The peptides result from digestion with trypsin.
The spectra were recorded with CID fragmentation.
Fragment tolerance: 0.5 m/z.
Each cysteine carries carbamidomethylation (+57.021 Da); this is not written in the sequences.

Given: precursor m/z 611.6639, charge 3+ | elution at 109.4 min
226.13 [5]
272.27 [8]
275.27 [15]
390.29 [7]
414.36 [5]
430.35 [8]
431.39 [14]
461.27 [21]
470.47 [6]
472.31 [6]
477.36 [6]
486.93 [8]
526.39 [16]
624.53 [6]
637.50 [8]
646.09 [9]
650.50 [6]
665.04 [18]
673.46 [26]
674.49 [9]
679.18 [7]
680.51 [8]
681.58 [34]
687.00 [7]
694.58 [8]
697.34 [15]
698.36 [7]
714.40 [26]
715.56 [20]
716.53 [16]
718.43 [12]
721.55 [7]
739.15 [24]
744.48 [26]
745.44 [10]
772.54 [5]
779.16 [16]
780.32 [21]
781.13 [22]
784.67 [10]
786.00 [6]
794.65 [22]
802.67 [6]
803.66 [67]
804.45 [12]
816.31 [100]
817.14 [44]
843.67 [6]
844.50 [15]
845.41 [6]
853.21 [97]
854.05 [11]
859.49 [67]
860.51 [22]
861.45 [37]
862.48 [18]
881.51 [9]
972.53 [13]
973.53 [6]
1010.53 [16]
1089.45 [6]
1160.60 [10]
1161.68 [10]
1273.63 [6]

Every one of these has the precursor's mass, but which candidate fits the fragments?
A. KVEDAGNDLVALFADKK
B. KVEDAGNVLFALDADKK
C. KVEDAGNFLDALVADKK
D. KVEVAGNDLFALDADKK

Select C (KVEDAGNFLDALVADKK). Matches (b and y ions) = 15 for A, 14 for B, 26 for C and 10 for D.

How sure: very high, 99%
Peak assignments: 275.27 (y2); 390.29 (y3); 461.27 (y4); 673.46 (y6); 744.48 (y7); 859.49 (y8); 430.35 (y8++); 972.53 (y9); 486.93 (y9++); 646.09 (y12++); 681.58 (y13++); 739.15 (y14++); 803.66 (y15++); 853.21 (y16++); 472.31 (b4); 272.27 (b5++); 714.40 (b7); 861.45 (b8); 431.39 (b8++); 1089.45 (b10); 1160.60 (b11); 1273.63 (b12); 637.50 (b12++); 687.00 (b13++); 780.32 (b15++); 794.65 (y15-H2O++); 697.34 (b7-NH3); 674.49 (y6 M+1); 698.36 (b7-NH3 M+1); 745.44 (y7 M+1); 860.51 (y8 M+1); 862.48 (b8 M+1); 973.53 (y9 M+1)